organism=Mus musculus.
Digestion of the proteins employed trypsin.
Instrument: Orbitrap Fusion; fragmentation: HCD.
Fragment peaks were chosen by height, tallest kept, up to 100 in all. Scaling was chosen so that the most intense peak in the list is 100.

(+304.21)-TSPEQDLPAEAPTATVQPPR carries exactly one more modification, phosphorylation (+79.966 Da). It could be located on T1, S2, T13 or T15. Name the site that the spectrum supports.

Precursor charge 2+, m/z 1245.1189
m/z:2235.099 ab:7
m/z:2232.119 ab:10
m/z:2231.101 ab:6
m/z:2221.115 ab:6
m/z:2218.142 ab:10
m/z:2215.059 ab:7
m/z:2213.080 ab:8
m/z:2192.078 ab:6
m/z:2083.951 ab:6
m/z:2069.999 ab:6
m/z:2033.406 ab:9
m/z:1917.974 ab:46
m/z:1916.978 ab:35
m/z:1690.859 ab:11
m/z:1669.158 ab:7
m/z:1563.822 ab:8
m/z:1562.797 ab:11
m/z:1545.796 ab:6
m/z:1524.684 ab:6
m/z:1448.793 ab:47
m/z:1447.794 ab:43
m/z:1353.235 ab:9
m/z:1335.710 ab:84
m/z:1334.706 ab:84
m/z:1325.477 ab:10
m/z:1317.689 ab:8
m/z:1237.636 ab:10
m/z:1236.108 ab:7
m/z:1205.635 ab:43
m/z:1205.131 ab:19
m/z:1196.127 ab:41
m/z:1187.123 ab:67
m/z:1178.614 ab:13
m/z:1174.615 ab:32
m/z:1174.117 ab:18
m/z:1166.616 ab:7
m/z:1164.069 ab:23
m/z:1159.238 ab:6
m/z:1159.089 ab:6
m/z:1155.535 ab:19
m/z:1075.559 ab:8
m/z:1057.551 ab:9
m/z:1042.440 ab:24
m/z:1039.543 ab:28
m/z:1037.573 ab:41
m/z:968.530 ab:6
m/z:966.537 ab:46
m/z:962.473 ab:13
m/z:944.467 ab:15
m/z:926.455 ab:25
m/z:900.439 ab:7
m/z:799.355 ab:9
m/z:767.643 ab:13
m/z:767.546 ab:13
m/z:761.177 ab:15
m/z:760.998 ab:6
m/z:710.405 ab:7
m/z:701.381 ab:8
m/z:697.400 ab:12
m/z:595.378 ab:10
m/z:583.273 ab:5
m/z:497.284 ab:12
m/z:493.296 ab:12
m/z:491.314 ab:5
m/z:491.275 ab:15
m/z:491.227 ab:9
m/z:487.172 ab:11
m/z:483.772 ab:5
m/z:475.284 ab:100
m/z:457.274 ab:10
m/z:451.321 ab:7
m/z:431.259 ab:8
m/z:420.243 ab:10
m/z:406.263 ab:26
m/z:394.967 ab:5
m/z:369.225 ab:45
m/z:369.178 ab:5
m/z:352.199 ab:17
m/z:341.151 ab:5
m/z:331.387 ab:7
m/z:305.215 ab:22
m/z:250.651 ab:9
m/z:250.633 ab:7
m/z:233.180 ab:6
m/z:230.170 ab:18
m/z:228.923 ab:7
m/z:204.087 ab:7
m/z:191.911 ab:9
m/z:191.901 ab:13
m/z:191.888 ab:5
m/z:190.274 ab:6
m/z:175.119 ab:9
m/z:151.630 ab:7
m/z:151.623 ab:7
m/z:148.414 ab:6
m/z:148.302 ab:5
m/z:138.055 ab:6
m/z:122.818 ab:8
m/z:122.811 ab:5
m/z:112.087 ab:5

A modification at S2 accounts for b(1) at 406.263 and y(19) at 2083.951, whereas one at T1 does not. Localization to S2 is in line with y(9) at 966.537, y(13) at 1334.706 and y(14) at 1447.794; localization to T13 is not. S2 fits y(9) at 966.537, y(13) at 1334.706 and y(14) at 1447.794; the alternative, T15, fails to. The modification is assigned to S2: (+304.21)-TS(+79.97)PEQDLPAEAPTATVQPPR.

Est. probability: 99%
Peaks accounted for: 475.28: b(2)-H3PO4 | 1335.71: y(13) M+1 | 1334.71: y(13) | 1448.79: y(14) M+1 | 966.54: y(9) | 1917.97: y(18) M+1 | 369.23: y(3) | 1447.79: y(14) | 1037.57: y(10) | 1196.13: parent-H3PO4++ | 1916.98: y(18) | 406.26: b(1) | 1042.44: b(6) | 305.22: whole tag | 1155.54: b(7) | 352.20: y(3)-NH3 | 944.47: b(6)-H3PO4 | 497.28: y(4) | 697.40: y(6) | 1690.86: y(16) | 1057.55: b(7)-H3PO4 | 799.36: b(4) | 175.12: y(1) | 701.38: b(4)-H3PO4 | 1317.69: y(13)-NH3 | 1236.11: parent-H2O++ | 1166.62: y(11) | 1545.80: y(15)-NH3 | 2083.95: y(19) | 369.18: internal-PAEA | 112.09: Imm-R-NH3 | 583.27: internal-PEQDL